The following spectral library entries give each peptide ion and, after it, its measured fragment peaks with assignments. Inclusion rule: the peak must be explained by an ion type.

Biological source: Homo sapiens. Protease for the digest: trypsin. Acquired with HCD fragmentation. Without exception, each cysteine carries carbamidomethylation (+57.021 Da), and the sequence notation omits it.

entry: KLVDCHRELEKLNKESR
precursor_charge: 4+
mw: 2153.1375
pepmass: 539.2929
Mz: [102.056, 110.072, 112.087, 157.110, 175.119, 262.152, 391.197, 446.726, 519.287, 616.309, 631.810, 633.335, 638.329, 640.828, 676.017, 746.413, 907.446]
ab: [60, 100, 13, 12, 69, 59, 15, 17, 33, 15, 13, 71, 61, 29, 31, 37, 42]
ion: ["E immonium", "H immonium", "R-NH3 immonium", "y1-H2O", "y1", "y2", "y3", "b7-NH3^2", "y4", "b5", "b10-H2O^2", "y5", "y15^3", "b10^2", "y16^3", "y6", "y14^2"]
Estimated confidence: very high, 99%